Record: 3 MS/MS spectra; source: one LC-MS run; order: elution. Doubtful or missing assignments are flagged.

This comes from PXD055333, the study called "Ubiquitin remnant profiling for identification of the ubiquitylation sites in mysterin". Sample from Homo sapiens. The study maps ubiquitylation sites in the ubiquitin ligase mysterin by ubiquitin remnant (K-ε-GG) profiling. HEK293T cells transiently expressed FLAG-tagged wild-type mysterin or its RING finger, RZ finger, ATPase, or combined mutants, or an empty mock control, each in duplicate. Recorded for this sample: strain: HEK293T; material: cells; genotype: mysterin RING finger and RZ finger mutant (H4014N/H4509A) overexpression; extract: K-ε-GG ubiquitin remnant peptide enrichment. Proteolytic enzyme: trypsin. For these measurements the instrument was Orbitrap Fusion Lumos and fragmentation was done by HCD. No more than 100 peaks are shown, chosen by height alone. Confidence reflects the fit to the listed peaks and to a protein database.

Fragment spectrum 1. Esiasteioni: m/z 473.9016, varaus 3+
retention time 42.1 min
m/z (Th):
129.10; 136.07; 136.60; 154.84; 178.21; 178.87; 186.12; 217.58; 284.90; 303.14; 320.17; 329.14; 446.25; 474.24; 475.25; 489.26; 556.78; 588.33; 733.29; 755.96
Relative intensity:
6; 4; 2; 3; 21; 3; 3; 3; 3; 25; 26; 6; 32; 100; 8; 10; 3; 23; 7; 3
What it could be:
1. SK(+114.04)ENC(+57.02)VVDNIK	very likely
Chemical formula: C57H98N18O22S; Monoisotopic mass: 1418.6824 Da; Bond coverage: 3 of 10; Protein: DNA-directed RNA polymerase I subunit RPA2 (POLR1B, Q9H9Y6)
Annotation: y(1)-H2O = 129.10 | internal VDN = 329.14 | y(4) = 489.26 | y(5) = 588.33 | b(5) = 733.29

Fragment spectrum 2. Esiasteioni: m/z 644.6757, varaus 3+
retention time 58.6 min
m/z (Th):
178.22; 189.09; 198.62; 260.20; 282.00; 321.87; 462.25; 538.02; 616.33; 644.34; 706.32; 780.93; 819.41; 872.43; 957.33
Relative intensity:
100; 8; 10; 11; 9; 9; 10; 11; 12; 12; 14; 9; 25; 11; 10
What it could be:
1. STMKPVQK(+114.04)VLEDSDLK	toss-up
2. STMK(+114.04)PVQKVLEDSDLK	long shot
The doubt is over which residue is modified.
Protein: Endoplasmic reticulum chaperone BiP (HSPA5, P11021)
Annotation, assuming the first: b(2) = 189.09 | y(2) = 260.20 | y(4) = 462.25 | y(6) = 706.32 | y(7) = 819.41

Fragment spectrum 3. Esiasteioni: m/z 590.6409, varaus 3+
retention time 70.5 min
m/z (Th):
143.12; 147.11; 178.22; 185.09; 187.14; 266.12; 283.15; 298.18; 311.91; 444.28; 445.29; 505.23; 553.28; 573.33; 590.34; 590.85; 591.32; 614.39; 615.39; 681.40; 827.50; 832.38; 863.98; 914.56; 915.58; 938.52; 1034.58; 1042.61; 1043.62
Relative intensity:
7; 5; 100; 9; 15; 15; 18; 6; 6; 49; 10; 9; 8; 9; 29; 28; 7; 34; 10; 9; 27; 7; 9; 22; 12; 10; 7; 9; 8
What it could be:
1. FYK(+114.04)MMQGGVGIPSIK	very likely
Chemical formula: C80H128N20O21S2; Monoisotopic mass: 1768.9004 Da; Bond coverage: 5 of 14; Protein: Casein kinase I isoform epsilon (CSNK1E, P49674)
Annotation: y(1) = 147.11 | a(2) = 283.15 | internal IPS = 298.18 | y(4) = 444.28 | y(4) isotope = 445.29 | internal K(+114.04)MM = 505.23 | b(3) = 553.28 | y(6) = 614.39 | y(6) isotope = 615.39 | y(9) = 827.50 | y(10)-NH3 = 938.52